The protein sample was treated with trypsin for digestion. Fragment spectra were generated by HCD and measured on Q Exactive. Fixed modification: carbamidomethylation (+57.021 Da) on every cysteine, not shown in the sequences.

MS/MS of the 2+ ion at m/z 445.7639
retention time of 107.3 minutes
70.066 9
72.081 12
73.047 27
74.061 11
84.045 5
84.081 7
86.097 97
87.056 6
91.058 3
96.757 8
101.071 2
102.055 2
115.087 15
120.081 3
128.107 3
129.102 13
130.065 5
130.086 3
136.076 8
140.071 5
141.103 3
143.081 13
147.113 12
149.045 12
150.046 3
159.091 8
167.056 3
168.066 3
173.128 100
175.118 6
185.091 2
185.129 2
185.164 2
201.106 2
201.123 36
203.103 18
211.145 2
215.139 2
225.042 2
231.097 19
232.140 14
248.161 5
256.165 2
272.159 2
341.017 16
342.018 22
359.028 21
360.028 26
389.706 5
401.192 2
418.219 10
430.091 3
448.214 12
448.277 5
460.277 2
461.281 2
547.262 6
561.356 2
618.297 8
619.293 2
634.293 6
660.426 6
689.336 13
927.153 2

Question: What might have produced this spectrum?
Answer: TEVLSITK
ID confidence: very strong, 99%

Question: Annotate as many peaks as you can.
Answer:
| m/z | ion |
|---|---|
| 72.081 | imm. V |
| 74.061 | a1+ |
| 84.045 | imm. E-H2O |
| 84.081 | imm. K-NH3 |
| 86.097 | imm. L/I |
| 102.055 | imm. E |
| 129.102 | y1-H2O+ |
| 130.086 | y1-NH3+ |
| 147.113 | y1+ |
| 203.103 | a2+ |
| 231.097 | b2+ |
| 248.161 | y2+ |
| 448.277 | y4+ |
| 561.356 | y5+ |
| 660.426 | y6+ |
Probably mixed in: SLAAEWGR, 2+, precursor 445.23. Ions: y1+ 175.118, b2+ 201.123, y2+ 232.140, b3+ 272.159, y3+ 418.219, y4+ 547.262, y5+ 618.297, y6+ 689.336